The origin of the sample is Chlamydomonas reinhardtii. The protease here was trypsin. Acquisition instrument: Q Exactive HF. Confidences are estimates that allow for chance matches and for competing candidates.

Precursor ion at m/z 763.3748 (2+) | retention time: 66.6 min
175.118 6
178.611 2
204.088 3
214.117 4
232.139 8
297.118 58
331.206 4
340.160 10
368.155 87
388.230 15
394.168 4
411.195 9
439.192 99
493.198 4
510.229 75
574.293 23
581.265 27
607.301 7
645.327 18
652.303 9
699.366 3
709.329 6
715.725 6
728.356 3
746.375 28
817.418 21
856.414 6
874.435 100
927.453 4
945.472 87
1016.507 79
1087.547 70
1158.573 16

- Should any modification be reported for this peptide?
  Yes, the following: cyclisation to pyroglutamate on the N-terminus.

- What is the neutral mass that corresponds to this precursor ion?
  First m/z − 1.00728, then × 2: 1524.735 Da.

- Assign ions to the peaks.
  175.12: y1
214.12: internal-AAA
232.14: y2
297.12: b3
331.21: y3
340.16: a4
368.16: b4
388.23: y4
411.20: a5
439.19: b5
493.20: b6-NH3
510.23: b6
574.29: y6
581.27: b7
645.33: y7
652.30: b8
709.33: b9
728.36: y8-H2O
746.38: y8
817.42: y9
856.41: y10-H2O
874.44: y10
927.45: y11-H2O
945.47: y11
1016.51: y12
1087.55: y13
1158.57: y14

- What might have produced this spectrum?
  [Gln->pyro-Glu]-QGQAAAAAGATAGEGVGR
How sure: 99%